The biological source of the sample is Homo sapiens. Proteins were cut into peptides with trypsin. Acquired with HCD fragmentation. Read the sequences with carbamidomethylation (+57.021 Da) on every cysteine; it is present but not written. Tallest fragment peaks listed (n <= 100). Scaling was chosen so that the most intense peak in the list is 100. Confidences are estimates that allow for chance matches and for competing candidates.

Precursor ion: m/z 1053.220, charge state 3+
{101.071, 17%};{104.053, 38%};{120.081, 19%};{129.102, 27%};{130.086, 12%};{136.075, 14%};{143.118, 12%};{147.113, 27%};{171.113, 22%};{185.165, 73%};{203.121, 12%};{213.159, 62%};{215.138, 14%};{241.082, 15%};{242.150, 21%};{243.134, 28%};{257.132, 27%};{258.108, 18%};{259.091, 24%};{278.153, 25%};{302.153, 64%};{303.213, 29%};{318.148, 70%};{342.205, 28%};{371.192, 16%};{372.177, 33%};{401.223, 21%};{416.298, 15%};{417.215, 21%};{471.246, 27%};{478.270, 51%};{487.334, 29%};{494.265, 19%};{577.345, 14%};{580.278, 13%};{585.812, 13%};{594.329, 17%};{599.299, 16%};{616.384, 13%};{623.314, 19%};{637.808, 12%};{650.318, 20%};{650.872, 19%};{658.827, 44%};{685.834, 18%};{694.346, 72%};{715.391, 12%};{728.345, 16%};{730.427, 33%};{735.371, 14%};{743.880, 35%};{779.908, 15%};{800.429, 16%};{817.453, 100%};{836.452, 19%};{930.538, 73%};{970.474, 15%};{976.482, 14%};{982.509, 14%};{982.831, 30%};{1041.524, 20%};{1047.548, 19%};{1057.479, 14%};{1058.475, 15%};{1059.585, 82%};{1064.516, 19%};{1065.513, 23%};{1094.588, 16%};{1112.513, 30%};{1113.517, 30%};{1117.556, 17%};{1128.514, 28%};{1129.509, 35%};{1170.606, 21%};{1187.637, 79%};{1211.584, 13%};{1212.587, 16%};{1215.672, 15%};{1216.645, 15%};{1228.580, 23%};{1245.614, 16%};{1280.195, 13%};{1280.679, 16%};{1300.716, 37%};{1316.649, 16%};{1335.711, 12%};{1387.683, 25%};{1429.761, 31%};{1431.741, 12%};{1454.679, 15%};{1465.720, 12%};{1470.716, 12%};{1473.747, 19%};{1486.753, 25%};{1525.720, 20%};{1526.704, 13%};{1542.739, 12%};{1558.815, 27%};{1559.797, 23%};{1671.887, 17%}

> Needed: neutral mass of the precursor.
The m/z less the proton mass (1.00728), all multiplied by 3, is 3156.638 Da.

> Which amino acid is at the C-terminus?
Lysine (K)

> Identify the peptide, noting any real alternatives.
LVEEQENKFQAAVLEELQELSNEALRK
Confidence: secure

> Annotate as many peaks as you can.
101.07	imm(Q)
120.08	imm(F)
129.10	y1-H2O
130.09	y1-NH3
143.12	int(AV-CO)
147.11	y1
171.11	int(AV)
185.17	a2
213.16	b2
215.14	int(LE-CO)
241.08	int(EE-H2O)
242.15	int(LQ)
243.13	int(LE)
258.11	int(EQ)
259.09	int(EE)
303.21	y2
342.21	b3
371.19	int(ELQ)
372.18	int(LEE)
416.30	y3
471.25	b4
487.33	y4
585.81	y10-NH3++
594.33	y10++
599.30	b5
616.38	y5
623.31	b10++
650.32	b11-NH3++
650.87	y11++
658.83	b11++
685.83	b12-NH3++
694.35	b12++
715.39	y12++
728.35	b6
730.43	y6
735.37	b13-NH3++
743.88	b13++
779.91	y13++
800.43	b14++
817.45	y7
836.45	y14++
930.54	y8
970.47	b8
1041.52	b18-NH3++
1047.55	p-NH3+++
1059.59	y9
1094.59	y19++
1117.56	b9
1170.61	y10-NH3
1187.64	y10
1215.67	y21++
1228.58	b10-NH3
1245.61	b10
1280.20	y22++
1300.72	y11
1316.65	b11
1335.71	y23-NH3++
1387.68	b12
1429.76	y12
1486.75	b13
1558.82	y13
1671.89	y14

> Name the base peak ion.
At m/z 817.453 the ion is y7, which denotes the last 7 residues (SNEALRK), charge 1+.

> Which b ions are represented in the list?
b2, b3, b4, b5, b6, b8, b9, b10, b11, b12, b13 and b14.

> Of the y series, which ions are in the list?
y1, y2, y3, y4, y5, y6, y7, y8, y9, y10, y11, y12, y13, y14, y19, y21 and y22.